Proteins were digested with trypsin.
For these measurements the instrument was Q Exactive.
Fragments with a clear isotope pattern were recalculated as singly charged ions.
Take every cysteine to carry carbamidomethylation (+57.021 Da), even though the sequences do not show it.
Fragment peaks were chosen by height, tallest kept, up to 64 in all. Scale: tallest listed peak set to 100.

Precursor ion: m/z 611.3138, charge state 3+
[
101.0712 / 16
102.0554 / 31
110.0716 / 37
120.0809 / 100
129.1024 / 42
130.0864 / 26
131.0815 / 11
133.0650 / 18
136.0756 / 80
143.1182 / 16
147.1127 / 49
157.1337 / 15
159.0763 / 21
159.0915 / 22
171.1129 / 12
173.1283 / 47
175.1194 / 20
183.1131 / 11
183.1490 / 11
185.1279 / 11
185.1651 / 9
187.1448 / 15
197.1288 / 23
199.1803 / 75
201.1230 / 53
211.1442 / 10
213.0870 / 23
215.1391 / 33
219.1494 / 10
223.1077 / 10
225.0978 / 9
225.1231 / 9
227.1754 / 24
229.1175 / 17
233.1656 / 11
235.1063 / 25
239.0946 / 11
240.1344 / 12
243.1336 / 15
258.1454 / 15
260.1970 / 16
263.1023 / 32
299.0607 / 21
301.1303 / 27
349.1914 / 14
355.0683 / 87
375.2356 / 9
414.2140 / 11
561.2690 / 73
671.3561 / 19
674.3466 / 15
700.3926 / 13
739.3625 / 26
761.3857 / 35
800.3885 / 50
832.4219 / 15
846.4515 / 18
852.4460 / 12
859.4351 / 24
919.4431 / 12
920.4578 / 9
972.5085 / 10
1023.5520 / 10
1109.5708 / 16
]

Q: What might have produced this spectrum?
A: YHLSGLELSASLPDMAK (confident, 99%)

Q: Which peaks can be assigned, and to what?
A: immonium Y = 136.0756, y5 = 561.2690, y2-NH3 = 201.1230, b7 = 800.3885, y1 = 147.1127, y1-H2O = 129.1024, immonium H = 110.0716, y7 = 761.3857, immonium E = 102.0554, b2 = 301.1303, y1-NH3 = 130.0864, b6 = 671.3561, y6 = 674.3466, internal LSG = 258.1454, y8 = 832.4219, y3 = 349.1914, y9 = 919.4431, internal LSG-H2O = 240.1344, b3 = 414.2140

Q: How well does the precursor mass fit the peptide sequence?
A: Against the calculated m/z of 611.3135, the error is +0.5 ppm.

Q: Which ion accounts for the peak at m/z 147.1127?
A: mz=147.1127; ion=y1; description=the last residue (K), charge 1+